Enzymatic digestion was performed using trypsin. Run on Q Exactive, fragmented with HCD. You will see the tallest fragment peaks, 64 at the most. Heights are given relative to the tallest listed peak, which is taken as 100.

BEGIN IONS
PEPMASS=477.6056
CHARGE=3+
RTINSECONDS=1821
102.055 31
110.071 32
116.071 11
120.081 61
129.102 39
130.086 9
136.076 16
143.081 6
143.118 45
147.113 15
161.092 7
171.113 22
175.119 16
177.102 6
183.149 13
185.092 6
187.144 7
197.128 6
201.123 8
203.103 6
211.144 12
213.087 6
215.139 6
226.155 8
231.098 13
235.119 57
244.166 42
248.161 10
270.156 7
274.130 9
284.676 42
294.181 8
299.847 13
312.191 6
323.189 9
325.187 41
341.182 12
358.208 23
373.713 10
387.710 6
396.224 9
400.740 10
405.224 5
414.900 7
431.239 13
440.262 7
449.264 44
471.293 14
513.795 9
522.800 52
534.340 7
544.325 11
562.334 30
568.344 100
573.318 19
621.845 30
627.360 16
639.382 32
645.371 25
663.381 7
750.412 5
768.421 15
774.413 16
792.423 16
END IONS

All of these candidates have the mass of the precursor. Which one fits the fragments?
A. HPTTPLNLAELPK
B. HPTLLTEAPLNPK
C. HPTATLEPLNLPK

Candidate B: HPTLLTEAPLNPK.

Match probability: 99%
Ion assignments: imm E = 102.055 | imm H = 110.071 | y1-18 = 129.102 | y1-17 = 130.086 | y1 = 147.113 | PL-28 internal = 183.149 | TL-28 internal = 187.144 | TL-18 internal = 197.128 | TE-28 internal = 203.103 | PL internal = 211.144 | TE-18 internal = 213.087 | TL internal = 215.139 | y2-18 = 226.155 | TE internal = 231.098 | b2 = 235.119 | y2 = 244.166 | y5^2 = 284.676 | PTL-18 internal = 294.181 | PTL internal = 312.191 | b6-18^2 = 323.189 | PLN internal = 325.187 | y3-17 = 341.182 | y3 = 358.208 | b7-18^2 = 387.710 | APLN internal = 396.224 | b4-18 = 431.239 | y4 = 471.293 | a5 = 534.340 | b5-18 = 544.325 | b5 = 562.334 | y5 = 568.344 | y6 = 639.382 | b6-18 = 645.371 | b6 = 663.381 | y7-18 = 750.412 | y7 = 768.421 | b7-18 = 774.413 | b7 = 792.423